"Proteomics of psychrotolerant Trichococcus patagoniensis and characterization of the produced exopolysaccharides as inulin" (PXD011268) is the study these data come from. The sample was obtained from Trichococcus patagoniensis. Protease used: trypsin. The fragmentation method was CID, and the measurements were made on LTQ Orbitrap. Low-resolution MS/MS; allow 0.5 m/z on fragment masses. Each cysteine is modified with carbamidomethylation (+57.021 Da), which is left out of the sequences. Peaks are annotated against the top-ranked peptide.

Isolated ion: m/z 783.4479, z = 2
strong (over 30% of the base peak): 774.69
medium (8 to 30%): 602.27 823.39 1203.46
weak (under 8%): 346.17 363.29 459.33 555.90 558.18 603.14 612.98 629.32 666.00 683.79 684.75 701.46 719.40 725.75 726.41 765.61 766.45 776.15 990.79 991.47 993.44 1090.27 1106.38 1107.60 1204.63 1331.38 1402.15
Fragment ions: 459.33 -> y4; 629.32 -> y6 +AV; 823.39 -> y8 +GH; 993.44 -> y10 +GL; 683.79 -> y13^2+ +YPL; 363.29 -> b3 +QAY; 1107.60 -> b11; 1090.27 -> b11-NH3; 701.46 -> b14-H2O^2+; 602.27 -> a6 or y12^2+; 1203.46 -> y12 or b12-NH3; 774.69 -> precursor-H2O^2+
ID: QAYPLGLGHAVLQAK
How sure: 99%
Next best: none close
Molecular formula: C72H116N20O19 | Calculated monoisotopic mass: 1564.8726 Da | Precursor error: +5.5 ppm | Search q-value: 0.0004 | Protein match: UTP--glucose-1-phosphate uridylyltransferase (C8U37_10254, A0A2T5IQ49) | Species: Trichococcus patagoniensis | Residues whose order the peaks leave open: Q1-A2, P4-L5, G6-L7, G8-H9, A10-V11, L12-K15